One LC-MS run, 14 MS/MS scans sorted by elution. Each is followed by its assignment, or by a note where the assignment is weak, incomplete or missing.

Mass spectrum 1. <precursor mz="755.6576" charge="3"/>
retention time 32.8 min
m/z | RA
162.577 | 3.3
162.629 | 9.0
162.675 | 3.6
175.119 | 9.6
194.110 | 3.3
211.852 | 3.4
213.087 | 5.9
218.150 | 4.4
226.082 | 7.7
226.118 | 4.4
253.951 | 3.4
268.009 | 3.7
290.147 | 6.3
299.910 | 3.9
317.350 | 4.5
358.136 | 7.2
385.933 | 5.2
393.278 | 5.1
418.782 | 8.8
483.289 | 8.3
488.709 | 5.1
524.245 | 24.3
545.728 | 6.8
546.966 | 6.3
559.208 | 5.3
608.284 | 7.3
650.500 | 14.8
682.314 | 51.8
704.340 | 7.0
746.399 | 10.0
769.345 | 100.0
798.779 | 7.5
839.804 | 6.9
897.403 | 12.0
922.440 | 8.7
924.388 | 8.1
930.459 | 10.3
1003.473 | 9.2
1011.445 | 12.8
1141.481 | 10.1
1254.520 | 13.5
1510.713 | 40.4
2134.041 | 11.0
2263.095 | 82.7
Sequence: DNQIHEADTTENQSGTSFDR
P(correct): 90%
Peak labels: {"y1": 175.119, "y2": 290.147, "y4": 524.245, "y6": 682.314, "y7": 769.345, "y8": 897.403, "y9": 1011.445, "b3": 358.136, "b11": 1254.520}

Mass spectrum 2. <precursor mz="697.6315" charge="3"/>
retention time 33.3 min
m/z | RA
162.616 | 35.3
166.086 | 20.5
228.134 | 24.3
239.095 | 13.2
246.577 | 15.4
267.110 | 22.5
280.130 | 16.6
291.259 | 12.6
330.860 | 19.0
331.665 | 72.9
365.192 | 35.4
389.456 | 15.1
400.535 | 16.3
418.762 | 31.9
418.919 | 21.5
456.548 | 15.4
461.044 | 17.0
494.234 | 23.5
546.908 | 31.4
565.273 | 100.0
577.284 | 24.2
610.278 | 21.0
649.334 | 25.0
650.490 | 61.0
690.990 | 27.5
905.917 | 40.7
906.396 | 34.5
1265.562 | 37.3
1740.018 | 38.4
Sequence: VQHEAPLS[+79.9663]SKEHDDGTNF
P(correct): 40%
Alternative assignments: VQHEAPLSS[+79.9663]KEHDDGTNF, probability 40%; VQHEAPLSSKEHDDGT[+79.9663]NF, probability 10%
Same sequence; the site is what is uncertain.
Peak labels, assuming the first: {"y1": 166.086, "y2": 280.130, "b2": 228.134, "b3": 365.192, "b4": 494.234, "b5": 565.273, "b6(2+)": 331.665, "b16(2+)": 906.396}

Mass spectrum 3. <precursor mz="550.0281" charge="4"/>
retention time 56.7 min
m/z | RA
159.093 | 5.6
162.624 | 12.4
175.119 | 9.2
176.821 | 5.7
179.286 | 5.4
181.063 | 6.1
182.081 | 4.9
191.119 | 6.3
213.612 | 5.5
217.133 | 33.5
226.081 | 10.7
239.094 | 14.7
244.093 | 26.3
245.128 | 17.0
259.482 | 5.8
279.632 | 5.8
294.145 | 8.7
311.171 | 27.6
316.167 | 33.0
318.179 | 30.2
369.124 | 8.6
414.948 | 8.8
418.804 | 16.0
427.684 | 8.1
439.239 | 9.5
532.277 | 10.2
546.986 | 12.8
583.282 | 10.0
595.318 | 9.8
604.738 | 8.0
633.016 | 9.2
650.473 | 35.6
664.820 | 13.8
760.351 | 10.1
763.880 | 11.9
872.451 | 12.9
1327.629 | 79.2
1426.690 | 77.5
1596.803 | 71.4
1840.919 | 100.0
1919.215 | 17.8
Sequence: ENIPFAVVGTDKEHQVN[+0.9840]GNK
P(correct): 85%
Peak labels: {"y3": 318.179, "y5": 532.277, "y12": 1327.629, "y13": 1426.690, "y15": 1596.803, "y16(2+)": 872.451, "y17": 1840.919, "b2": 244.093, "b2-H2O": 226.081, "b5-H2O": 583.282, "internal-PF-CO": 217.133, "internal-PF": 245.128, "internal-PFA": 316.167}

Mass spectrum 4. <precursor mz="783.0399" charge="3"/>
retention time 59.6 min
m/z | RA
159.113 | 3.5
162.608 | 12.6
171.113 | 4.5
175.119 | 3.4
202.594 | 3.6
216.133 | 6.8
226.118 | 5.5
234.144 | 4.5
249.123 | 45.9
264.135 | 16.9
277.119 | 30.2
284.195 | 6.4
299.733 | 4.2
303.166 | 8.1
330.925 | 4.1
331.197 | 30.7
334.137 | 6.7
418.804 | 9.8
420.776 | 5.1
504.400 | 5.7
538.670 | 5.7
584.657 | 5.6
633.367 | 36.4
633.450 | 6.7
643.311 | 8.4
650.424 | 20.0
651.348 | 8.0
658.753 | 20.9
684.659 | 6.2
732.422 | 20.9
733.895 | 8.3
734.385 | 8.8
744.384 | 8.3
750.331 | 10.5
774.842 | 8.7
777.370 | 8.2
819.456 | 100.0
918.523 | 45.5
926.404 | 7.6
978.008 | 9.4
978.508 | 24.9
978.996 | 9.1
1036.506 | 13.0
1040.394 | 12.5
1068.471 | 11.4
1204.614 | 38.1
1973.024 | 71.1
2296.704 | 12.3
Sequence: FEGEQTS[+79.9663]VDKDIVSVSSKPSK
P(correct): 60%
Alternative assignments: FEGEQT[+79.9663]SVDKDIVSVSSKPSK, probability 30%
Same sequence; the site is what is uncertain.
Peak labels, assuming the first: {"y2": 234.144, "y3": 331.197, "y7": 732.422, "y8": 819.456, "y9": 918.523, "b2": 277.119, "b3": 334.137, "b11(2+)": 658.753, "y2-H2O": 216.133, "y19-H3PO4": 1973.024, "a2": 249.123, "p-NH3(3+)": 777.370, "internal-SSK": 303.166}

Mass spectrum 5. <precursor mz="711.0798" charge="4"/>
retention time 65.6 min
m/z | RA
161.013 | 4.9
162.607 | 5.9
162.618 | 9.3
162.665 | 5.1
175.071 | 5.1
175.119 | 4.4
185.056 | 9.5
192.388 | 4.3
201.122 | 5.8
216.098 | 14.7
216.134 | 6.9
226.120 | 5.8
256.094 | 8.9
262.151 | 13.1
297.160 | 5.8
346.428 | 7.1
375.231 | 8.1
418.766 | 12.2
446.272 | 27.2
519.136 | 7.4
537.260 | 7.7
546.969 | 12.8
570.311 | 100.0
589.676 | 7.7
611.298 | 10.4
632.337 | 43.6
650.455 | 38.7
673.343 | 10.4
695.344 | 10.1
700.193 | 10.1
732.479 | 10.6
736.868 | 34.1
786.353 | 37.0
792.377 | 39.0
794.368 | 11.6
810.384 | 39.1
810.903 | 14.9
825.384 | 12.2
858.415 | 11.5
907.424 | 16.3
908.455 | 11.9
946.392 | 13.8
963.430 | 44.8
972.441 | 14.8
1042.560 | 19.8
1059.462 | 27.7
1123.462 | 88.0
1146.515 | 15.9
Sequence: not identified

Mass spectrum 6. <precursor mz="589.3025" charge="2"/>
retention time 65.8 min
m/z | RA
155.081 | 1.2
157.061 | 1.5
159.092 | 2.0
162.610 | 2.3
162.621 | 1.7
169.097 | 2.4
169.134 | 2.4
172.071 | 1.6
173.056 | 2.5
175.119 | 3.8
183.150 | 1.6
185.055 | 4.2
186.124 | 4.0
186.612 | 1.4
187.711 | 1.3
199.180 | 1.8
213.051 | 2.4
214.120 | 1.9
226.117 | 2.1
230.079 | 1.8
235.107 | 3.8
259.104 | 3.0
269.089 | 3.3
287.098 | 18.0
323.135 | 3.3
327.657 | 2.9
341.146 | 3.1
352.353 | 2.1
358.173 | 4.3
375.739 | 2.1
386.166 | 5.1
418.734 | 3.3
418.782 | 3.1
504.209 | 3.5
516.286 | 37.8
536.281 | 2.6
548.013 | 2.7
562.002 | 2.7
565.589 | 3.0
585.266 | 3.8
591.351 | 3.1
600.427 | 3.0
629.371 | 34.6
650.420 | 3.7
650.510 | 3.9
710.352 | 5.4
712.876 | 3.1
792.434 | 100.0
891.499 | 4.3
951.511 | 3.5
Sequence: N[+0.9840]GNVYLGAVNR
P(correct): 90%
Alternative assignments: NGN[+0.9840]VYLGAVNR, probability 10%
Same sequence; the site is what is uncertain.
Peak labels, assuming the first: {"y1": 175.119, "y5": 516.286, "y6": 629.371, "y7": 792.434, "y8": 891.499, "b2": 173.056, "b3": 287.098, "b4": 386.166, "b3-H2O": 269.089, "a3": 259.104, "a4": 358.173, "internal-GN": 172.071}

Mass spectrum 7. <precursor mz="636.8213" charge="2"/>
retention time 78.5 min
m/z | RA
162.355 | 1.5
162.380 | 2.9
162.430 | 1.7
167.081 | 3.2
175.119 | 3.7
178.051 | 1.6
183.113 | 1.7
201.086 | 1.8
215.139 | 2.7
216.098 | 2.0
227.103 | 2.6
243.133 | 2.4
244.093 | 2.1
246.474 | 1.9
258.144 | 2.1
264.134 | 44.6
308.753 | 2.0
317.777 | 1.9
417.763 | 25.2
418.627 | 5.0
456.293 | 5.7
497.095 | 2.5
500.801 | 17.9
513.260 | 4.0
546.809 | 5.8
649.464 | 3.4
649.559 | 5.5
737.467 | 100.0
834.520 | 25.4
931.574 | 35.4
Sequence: SSS[+79.9663]PPPLAPLAR
P(correct): 85%
Peak labels: {"y1": 175.119, "y4": 456.293, "y7": 737.467, "y8": 834.520, "y8(2+)": 417.763, "y9": 931.574, "y10-H3PO4(2+)": 500.801, "b3-H3PO4": 244.093}

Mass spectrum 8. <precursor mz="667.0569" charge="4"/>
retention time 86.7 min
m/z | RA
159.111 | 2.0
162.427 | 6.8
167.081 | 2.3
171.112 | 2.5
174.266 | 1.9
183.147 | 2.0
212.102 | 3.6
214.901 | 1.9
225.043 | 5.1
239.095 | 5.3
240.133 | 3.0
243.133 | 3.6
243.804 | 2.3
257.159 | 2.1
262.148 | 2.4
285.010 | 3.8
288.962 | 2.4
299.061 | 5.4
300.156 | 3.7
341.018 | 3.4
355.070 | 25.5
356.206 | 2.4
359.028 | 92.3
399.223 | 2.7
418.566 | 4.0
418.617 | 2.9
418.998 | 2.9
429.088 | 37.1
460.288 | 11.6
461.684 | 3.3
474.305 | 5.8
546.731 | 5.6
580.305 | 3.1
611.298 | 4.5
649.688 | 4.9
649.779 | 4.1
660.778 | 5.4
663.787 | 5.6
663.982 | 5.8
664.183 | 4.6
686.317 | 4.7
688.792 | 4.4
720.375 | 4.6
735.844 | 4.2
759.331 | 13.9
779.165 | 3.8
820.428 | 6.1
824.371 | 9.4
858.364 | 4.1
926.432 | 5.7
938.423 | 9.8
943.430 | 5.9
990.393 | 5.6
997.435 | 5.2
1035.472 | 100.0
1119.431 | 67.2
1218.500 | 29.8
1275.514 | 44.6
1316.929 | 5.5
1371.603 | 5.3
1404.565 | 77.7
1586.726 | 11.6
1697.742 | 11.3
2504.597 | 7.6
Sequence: DQEHHEDVEVGELLPNEDGTFQK
P(correct): 99%
Peak labels: {"y4(2+)": 262.148, "y5": 580.305, "y7": 824.371, "y8": 938.423, "y9": 1035.472, "b8": 990.393, "b9": 1119.431, "b10": 1218.500, "b11": 1275.514, "b12": 1404.565, "b13(2+)": 759.331, "y2-H2O": 257.159, "internal-PN": 212.102, "internal-EL": 243.133, "internal-GEL": 300.156, "internal-VGEL": 399.223}

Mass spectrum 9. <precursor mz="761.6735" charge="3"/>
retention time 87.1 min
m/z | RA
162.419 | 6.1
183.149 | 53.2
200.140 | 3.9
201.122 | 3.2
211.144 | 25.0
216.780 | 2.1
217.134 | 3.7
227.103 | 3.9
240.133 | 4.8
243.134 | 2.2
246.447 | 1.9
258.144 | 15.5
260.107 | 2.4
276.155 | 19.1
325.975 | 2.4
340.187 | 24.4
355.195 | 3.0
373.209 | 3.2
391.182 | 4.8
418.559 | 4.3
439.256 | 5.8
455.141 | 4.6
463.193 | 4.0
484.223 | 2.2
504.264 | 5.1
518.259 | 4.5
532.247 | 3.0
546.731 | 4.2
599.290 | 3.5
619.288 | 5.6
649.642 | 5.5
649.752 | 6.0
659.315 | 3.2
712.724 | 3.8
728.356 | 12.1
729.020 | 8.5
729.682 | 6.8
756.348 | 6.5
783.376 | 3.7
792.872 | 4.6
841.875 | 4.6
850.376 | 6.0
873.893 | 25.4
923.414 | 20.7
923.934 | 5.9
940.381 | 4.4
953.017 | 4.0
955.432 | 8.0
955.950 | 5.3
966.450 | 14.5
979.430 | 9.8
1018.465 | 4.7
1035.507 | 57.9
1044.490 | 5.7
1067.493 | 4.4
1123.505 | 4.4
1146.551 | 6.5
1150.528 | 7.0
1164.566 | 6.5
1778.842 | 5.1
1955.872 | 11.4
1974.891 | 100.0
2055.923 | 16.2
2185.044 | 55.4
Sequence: PIEVC[+57.0215]MYKEPS[+79.9663]LHDIDEK
P(correct): 50%
Alternative assignments: PIEVC[+57.0215]MYKEPS[+79.9663]LHDLDEK, probability 50%
The sequence fits with Ile and with Leu.
Peak labels, assuming the first: {"y2": 276.155, "y3": 391.182, "y4": 504.264, "y5": 619.288, "y6": 756.348, "b2": 211.144, "b3": 340.187, "b4": 439.256, "b5": 599.290, "b9": 1150.528, "y2-H2O": 258.144, "y9-H3PO4": 1035.507, "y9-H3PO4(2+)": 518.259, "y10-H3PO4": 1164.566, "y12-H3PO4(2+)": 728.356, "y14-H3PO4(2+)": 873.893, "y16-H3PO4": 1974.891, "y17-H3PO4(2+)": 1044.490, "a2": 183.149, "p-H3PO4(3+)": 729.020, "internal-EP": 227.103, "internal-IE": 243.134, "internal-VC[+57.0215]": 260.107, "internal-KEP": 355.195, "internal-C[+57.0215]MY": 455.141}

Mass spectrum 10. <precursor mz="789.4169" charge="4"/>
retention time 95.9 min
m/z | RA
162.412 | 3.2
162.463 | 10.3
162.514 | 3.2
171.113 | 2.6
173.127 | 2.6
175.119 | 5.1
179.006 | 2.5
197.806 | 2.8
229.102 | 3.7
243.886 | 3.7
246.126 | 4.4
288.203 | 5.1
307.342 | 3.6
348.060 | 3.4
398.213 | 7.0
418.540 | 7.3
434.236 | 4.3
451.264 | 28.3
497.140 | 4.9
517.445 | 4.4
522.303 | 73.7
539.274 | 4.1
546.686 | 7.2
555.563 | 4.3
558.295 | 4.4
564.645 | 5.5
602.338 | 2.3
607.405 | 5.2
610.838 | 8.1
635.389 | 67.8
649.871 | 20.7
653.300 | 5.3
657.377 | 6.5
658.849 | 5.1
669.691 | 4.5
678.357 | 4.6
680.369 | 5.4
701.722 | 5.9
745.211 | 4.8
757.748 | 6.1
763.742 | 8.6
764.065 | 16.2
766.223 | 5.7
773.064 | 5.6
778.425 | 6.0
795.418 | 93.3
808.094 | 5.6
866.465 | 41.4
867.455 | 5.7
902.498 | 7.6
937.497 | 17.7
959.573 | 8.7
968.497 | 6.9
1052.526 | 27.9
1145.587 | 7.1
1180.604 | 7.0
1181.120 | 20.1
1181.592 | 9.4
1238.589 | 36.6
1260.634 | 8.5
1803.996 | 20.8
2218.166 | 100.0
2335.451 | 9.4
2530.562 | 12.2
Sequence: N[+0.9840]SKPIHTTILNPHVHLIGEDAAC[+57.0215]IAYIR
P(correct): 70%
Alternative assignments: NSKPIHTTILN[+0.9840]PHVHLIGEDAAC[+57.0215]IAYIR, probability 15%
Same sequence; the site is what is uncertain.
Peak labels, assuming the first: {"y1": 175.119, "y2": 288.203, "y3": 451.264, "y4": 522.303, "y5": 635.389, "y6": 795.418, "y6(2+)": 398.213, "y7": 866.465, "y8": 937.497, "y9": 1052.526, "y11": 1238.589, "b6": 678.357, "b11(2+)": 610.838, "b16": 1803.996, "b16(2+)": 902.498, "b19(3+)": 701.722, "b20": 2218.166, "b21(3+)": 763.742, "b22(2+)": 1180.604, "b23(2+)": 1260.634, "y3-NH3": 434.236, "internal-IG": 171.113}

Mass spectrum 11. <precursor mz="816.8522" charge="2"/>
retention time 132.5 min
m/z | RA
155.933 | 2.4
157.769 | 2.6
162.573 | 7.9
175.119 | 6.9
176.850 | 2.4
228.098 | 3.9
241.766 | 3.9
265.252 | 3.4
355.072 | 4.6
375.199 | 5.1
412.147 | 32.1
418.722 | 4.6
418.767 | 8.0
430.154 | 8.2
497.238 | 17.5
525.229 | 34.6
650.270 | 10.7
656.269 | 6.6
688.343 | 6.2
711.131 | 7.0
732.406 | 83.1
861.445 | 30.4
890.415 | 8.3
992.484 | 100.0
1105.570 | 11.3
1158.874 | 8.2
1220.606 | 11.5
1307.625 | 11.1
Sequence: S[+79.9663]SASDIMEPFIAER
P(correct): 55%
Alternative assignments: SS[+79.9663]ASDIMEPFIAER, probability 40%
Same sequence; the site is what is uncertain.
Peak labels, assuming the first: {"y1": 175.119, "y3": 375.199, "y6": 732.406, "y7": 861.445, "y8": 992.484, "y9": 1105.570, "y10": 1220.606, "y11": 1307.625, "b3-H3PO4": 228.098, "b5-H3PO4": 430.154}

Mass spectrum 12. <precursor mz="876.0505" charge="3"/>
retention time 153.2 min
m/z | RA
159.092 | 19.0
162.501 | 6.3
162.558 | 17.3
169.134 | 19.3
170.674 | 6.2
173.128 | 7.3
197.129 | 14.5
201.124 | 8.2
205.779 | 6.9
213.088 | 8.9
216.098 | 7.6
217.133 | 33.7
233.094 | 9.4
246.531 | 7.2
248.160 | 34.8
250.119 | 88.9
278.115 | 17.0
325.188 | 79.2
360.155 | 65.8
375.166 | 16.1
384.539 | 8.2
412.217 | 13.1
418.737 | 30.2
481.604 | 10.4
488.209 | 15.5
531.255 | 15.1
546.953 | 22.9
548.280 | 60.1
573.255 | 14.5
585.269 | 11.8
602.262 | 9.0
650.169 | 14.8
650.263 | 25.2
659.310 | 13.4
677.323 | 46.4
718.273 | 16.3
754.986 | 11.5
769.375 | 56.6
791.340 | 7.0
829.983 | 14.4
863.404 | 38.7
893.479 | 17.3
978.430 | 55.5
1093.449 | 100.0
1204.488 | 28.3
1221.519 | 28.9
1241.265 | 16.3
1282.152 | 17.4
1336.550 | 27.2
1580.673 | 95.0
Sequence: no reliable match

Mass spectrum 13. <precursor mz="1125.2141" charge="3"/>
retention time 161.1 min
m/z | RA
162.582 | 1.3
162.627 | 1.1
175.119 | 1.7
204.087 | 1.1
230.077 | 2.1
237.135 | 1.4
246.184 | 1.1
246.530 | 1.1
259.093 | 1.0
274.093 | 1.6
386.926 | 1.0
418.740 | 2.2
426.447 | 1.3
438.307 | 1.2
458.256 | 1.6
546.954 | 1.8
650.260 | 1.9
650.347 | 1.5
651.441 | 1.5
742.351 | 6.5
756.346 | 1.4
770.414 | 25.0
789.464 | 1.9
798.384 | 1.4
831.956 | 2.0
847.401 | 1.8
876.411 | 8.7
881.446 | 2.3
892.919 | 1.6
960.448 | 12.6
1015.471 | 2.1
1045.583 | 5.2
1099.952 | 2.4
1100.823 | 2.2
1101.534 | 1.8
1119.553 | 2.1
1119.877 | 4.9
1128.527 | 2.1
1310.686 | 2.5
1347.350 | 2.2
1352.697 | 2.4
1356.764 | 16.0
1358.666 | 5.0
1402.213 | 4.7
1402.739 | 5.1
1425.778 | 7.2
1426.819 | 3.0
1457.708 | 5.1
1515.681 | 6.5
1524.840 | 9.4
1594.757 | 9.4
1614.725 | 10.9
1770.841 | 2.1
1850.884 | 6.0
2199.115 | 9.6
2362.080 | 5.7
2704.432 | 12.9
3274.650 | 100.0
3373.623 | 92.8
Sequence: RDNIQDC[+57.0215]IIEEEVHVS[+79.9663]PTLQQSIMGILR
P(correct): 90%
Peak labels: {"y1": 175.119, "y7": 789.464, "y9": 1045.583, "y12": 1356.764, "b6": 742.351, "b8": 1015.471, "b9": 1128.527, "b12": 1515.681, "b13": 1614.725, "b14(2+)": 876.411, "b15": 1850.884, "y13-H3PO4": 1425.778, "y14-H3PO4": 1524.840, "b16-H3PO4(2+)": 960.448, "p-NH3(3+)": 1119.553, "p": 3373.623}

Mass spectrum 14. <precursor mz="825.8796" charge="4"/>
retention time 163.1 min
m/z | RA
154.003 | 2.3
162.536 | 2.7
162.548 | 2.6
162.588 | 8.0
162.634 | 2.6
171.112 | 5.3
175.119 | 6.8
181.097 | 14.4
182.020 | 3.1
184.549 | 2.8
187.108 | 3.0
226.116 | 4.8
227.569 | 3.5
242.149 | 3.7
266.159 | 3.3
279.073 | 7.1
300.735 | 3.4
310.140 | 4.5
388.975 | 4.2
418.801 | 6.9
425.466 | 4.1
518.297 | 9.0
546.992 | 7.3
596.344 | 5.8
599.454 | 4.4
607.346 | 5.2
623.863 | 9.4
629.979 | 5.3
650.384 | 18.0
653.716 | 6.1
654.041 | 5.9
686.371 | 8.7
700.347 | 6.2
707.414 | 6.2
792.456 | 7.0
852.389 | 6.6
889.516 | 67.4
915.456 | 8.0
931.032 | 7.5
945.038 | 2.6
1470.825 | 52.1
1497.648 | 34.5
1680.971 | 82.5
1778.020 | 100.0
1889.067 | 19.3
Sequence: VAAAT[+79.9663]PEC[+57.0215]S[+79.9663]PT[+79.9663]PTPPLGPAPLHVNLHLFR
P(correct): 30%
Alternative assignments: VAAAT[+79.9663]PEC[+57.0215]S[+79.9663]PTPT[+79.9663]PPLGPAPLHVNLHLFR, probability 30%; VAAAT[+79.9663]PEC[+57.0215]SPT[+79.9663]PT[+79.9663]PPLGPAPLHVNLHLFR, probability 15%; VAAATPEC[+57.0215]S[+79.9663]PT[+79.9663]PT[+79.9663]PPLGPAPLHVNLHLFR, probability 10%
Same sequence; the site is what is uncertain.
Peak labels, assuming the first: {"y1": 175.119, "y8(2+)": 518.297, "y12(2+)": 707.414, "y13": 1470.825, "y14(2+)": 792.456, "y15": 1680.971, "y16": 1778.020, "y16(2+)": 889.516, "b2": 171.112, "b3": 242.149, "y17-H2O(2+)": 931.032, "internal-T[+79.9663]P": 279.073}

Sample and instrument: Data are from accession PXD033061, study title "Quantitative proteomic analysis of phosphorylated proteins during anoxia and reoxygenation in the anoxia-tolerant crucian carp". Sample: Carassius carassius. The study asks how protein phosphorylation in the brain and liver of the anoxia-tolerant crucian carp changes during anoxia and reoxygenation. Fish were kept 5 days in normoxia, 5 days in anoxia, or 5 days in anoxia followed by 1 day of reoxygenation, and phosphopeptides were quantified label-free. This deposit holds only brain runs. Sample conditions: material: brain; extract: phosphopeptides (TiO2 enrichment). Enzyme: trypsin. Measured on Q Exactive.